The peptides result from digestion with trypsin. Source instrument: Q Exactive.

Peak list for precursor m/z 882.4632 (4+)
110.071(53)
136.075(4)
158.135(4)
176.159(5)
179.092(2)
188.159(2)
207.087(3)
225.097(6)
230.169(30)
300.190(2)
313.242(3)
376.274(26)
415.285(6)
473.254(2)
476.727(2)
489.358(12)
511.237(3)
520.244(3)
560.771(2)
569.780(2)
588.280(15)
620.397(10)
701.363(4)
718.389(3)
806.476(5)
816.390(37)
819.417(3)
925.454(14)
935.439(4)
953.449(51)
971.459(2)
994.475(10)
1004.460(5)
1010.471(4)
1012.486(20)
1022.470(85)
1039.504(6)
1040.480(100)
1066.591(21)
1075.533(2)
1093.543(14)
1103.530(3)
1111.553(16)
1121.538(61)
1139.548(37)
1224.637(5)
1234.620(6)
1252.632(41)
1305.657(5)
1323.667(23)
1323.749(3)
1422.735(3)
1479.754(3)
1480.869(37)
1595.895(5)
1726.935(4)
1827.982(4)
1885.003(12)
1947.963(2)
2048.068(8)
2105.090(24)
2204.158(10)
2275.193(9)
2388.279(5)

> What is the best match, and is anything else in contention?
* [TMT6plex]-NEDLDHSVLAVGYGTMDGK[TMT6plex]PYWMIK[TMT6plex], probability 99%

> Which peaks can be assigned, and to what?
110.07: Imm-H
136.08: Imm-Y
207.09: internal HS-H2O
225.10: internal HS
230.17: cleaved tag
300.19: internal SVL
376.27: y1
415.29: internal GK[TMT6plex]
473.25: b2
489.36: y2
588.28: b3
620.40: y3
701.36: b4
806.48: y4
816.39: b5
925.45: a6
935.44: b6-H2O
953.45: b6
1012.49: a7
1022.47: b7-H2O
1040.48: b7
1066.59: y6
1111.55: a8
1121.54: b8-H2O
1139.55: b8
1224.64: a9
1234.62: b9-H2O
1252.63: b9
1305.66: b10-H2O
1323.67: b10
1422.74: b11
1479.75: b12
1480.87: y8
1595.90: y9
1726.94: y10
1827.98: y11
1885.00: y12
2048.07: y13
2105.09: y14
2204.16: y15
2275.19: y16
2388.28: y17

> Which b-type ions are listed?
b2, b3, b4, b5, b6, b7, b8, b9, b10, b11 and b12.

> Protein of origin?
Counting factor associated protein D (NEMVEDRAFT_v1g185623, A7S4P4), residues 490 to 514.